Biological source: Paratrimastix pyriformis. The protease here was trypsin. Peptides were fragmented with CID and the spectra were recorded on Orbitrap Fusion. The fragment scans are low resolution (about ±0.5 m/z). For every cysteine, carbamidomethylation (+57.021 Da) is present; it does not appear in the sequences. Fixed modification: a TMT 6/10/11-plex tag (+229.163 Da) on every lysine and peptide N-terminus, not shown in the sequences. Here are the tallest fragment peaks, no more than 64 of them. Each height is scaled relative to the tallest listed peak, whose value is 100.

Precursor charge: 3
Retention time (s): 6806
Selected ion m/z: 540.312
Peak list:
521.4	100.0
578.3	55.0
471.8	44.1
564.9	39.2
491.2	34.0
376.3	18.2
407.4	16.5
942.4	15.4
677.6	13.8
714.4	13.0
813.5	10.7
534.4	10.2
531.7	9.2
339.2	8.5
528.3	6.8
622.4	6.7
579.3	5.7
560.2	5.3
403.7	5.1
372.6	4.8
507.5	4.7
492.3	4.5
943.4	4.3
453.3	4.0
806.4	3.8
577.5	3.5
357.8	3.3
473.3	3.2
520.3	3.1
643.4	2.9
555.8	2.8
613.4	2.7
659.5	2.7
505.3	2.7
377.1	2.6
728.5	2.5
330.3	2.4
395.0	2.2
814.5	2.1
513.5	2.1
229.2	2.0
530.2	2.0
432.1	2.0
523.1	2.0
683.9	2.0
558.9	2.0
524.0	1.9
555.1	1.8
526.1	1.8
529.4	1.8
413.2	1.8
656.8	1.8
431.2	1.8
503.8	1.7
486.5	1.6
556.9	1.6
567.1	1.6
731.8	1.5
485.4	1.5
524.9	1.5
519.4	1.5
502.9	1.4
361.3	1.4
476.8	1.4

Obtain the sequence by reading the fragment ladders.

A precursor at m/z 540.312 with charge 3+ means a neutral mass of 1617.914 Da.

y ions in order from the C-terminus, measured from water plus a proton (19.018):
y1 376.3: +357.3 = K(+229.16)
y2 491.2: +114.9 = D
y3 578.3: +87.1 = S
y4 677.6: +99.3 = V
y5 806.4: +128.8 = E
Beyond the last y ion, up to the whole peptide (MH+): 812.5 = an unread stretch

In the b series, reading runs from the N-terminus and begins at a proton (1.007):
b2 530.2: +529.2 = possibly H + Y, or N + W, after taking off the terminal +229.16 (order not shown)
b3 643.4: +113.2 = L/I
b4 714.4: +71.0 = A
b5 813.5: +99.1 = V
b6 942.4: +128.9 = E

These steps get as far as [529.2 Da]LAVEVSDK, leaving the gaps open. L is written for L/I.

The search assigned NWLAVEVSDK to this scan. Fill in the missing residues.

[+229.1629]-NW weighs 529.285, for the gap of 529.2.
Calculated mass 1617.913 Da; observed 1617.914 Da.

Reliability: confident
Ions assigned: 521.4 -> b7++, 578.3 -> y3, 471.8 -> b6++, 564.9 -> b8++, 491.2 -> y2, 376.3 -> y1, 407.4 -> b5++, 942.4 -> b6, 677.6 -> y4, 714.4 -> b4, 813.5 -> b5, 534.4 -> prec-H2O+++, 339.2 -> y4++, 622.4 -> b9++, 579.3 -> y3 isotope, 560.2 -> y3-H2O, 403.7 -> y5++, 492.3 -> y2 isotope, 943.4 -> b6 isotope, 453.3 -> y6++, 806.4 -> y5, 473.3 -> y2-H2O, 643.4 -> b3, 377.1 -> y1 isotope, 814.5 -> b5 isotope, 530.2 -> b2